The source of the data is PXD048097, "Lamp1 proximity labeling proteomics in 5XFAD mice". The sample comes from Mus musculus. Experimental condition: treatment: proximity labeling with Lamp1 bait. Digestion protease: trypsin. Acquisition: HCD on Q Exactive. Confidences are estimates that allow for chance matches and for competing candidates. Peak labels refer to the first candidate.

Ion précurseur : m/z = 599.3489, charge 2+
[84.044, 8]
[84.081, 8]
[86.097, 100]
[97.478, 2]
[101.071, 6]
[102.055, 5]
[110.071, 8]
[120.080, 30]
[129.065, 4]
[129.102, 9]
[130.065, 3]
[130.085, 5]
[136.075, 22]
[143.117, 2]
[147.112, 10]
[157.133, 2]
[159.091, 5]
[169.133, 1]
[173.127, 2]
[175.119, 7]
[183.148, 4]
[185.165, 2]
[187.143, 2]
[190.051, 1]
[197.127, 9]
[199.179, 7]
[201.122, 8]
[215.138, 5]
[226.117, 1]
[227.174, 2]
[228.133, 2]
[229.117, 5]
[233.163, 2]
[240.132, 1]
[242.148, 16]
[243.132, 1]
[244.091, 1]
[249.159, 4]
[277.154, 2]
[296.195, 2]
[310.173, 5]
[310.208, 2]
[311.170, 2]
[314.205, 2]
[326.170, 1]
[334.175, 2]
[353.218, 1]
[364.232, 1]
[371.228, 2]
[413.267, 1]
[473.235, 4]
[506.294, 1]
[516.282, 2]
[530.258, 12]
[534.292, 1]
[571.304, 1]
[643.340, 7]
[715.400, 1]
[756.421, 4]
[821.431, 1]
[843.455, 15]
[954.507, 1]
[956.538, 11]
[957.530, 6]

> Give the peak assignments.
K-NH3 immonium (84.081) | L/I immonium (86.097) | a2 (101.071) | b2 (129.065) | y1-H2O (129.102) | y1-NH3 (130.085) | Y immonium (136.075) | y1 (147.112) | internal LS-CO (173.127) | internal IL-CO (199.179) | internal LS (201.122) | internal IL (227.174) | b3 (242.148) | internal ILS-H2O (296.195) | y2 (310.173) | internal ILS (314.205) | internal LGY (334.175) | internal SLLG (371.228) | y3 (473.235) | y4 (530.258) | y5 (643.340) | y6 (756.421) | y7 (843.455) | y8 (956.538)

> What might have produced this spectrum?
GAILSLLGYYK
Certainty: almost certain, 99%

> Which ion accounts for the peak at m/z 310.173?
The peak at m/z 310.173 is y2: the last 2 residues (YK), charge 1+.

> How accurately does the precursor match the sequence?
We calculate m/z 599.3475, so the error is +2.3 ppm.

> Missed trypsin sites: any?
None were missed.